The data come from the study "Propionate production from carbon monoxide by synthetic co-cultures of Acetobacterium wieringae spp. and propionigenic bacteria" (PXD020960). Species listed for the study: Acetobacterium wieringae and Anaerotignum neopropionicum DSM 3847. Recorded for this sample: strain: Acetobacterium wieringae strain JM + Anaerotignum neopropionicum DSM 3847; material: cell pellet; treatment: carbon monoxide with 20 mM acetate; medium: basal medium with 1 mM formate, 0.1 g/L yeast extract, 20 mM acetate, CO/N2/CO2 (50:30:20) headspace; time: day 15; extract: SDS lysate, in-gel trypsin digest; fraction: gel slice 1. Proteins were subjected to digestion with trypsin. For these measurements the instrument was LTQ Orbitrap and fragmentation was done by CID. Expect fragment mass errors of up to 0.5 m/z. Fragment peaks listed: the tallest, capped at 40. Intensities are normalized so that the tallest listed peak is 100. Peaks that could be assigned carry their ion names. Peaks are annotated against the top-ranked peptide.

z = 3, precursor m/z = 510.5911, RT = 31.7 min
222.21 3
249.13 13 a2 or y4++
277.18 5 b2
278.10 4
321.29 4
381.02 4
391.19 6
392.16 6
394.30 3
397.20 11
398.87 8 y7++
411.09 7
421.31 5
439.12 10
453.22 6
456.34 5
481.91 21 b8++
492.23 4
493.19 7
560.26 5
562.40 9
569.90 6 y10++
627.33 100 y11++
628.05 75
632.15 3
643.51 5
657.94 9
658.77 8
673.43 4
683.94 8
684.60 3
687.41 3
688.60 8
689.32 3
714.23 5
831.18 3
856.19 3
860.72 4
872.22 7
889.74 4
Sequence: YLDLNDLDAHVNK 99%
Chemical formula: C67H104N18O23
Calculated mass: 1528.7522 Da
Mass error: -0.5 ppm
Matched intensity: 38%
From protein: 2-aminoadipate transaminase (lysN_2, A0A136WIH9)
Position in protein: 279-291
Order not shown by the fragments: Y1-L2, L4-D6, L7-D8, A9-K13